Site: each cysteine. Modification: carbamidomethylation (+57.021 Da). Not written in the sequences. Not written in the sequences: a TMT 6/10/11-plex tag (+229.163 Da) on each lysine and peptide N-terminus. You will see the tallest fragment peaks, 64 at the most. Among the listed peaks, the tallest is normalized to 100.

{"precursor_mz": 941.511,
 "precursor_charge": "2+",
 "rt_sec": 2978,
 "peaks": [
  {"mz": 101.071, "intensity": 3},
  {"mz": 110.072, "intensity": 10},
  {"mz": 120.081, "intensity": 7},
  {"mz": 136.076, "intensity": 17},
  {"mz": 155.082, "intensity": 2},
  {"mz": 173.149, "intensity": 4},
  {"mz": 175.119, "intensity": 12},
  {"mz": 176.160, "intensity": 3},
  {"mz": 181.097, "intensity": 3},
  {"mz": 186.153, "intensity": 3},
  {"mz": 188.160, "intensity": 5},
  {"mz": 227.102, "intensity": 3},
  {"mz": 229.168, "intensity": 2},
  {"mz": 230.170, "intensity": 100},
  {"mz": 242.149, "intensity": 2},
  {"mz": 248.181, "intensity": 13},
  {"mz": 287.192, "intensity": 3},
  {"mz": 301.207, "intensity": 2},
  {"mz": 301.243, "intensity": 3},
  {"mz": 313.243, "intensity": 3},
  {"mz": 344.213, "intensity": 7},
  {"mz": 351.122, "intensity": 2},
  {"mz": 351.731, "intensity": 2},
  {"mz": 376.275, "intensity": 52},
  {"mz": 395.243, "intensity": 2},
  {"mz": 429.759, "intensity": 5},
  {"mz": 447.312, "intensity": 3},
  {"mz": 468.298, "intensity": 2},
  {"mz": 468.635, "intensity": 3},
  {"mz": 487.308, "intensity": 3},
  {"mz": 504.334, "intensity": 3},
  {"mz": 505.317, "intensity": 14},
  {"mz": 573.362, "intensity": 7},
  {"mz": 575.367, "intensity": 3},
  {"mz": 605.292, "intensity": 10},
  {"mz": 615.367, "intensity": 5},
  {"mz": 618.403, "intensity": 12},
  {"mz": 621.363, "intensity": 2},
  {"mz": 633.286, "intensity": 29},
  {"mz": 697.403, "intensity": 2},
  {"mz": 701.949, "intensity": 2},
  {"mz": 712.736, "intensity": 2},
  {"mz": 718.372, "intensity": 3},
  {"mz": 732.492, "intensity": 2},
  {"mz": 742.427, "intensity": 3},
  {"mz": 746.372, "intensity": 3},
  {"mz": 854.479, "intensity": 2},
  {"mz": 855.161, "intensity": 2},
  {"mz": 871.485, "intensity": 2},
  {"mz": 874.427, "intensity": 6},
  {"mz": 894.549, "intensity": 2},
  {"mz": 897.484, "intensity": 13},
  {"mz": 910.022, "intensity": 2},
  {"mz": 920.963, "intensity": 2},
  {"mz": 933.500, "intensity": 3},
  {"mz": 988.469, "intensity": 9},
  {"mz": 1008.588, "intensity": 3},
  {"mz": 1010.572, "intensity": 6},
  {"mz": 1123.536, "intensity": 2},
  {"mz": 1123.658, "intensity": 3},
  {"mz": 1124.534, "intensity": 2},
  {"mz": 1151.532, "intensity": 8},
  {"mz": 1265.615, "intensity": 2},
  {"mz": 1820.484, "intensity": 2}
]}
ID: GGCEIQNYILEK
Conf.: 99%
Mods: only the fixed ones | Calculated monoisotopic mass: 1881.0072 Da | From protein: Titin (Ttn, A2ASS6) | Residues: 20113-20124 | Species: Mus musculus | Order not fixed by the main ion series: C3-E4
Ions assigned:
376.28,y1+
505.32,y2+
618.40,y3+
894.55,y5+
1008.59,y6+
287.19,b1+
344.21,b2+
633.29,b4+
746.37,b5+
874.43,b6+
988.47,b7+
1151.53,b8+
487.31,y2-H2O+
605.29,a4+
718.37,a5+
1123.54,a8+
101.07,Imm-Q
136.08,Imm-Y
230.17,intact tag
1124.53,a8+ 13C

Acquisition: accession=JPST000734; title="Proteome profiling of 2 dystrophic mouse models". Organism: Mus musculus. Protease for the digest: trypsin. Setup: Q Exactive, HCD.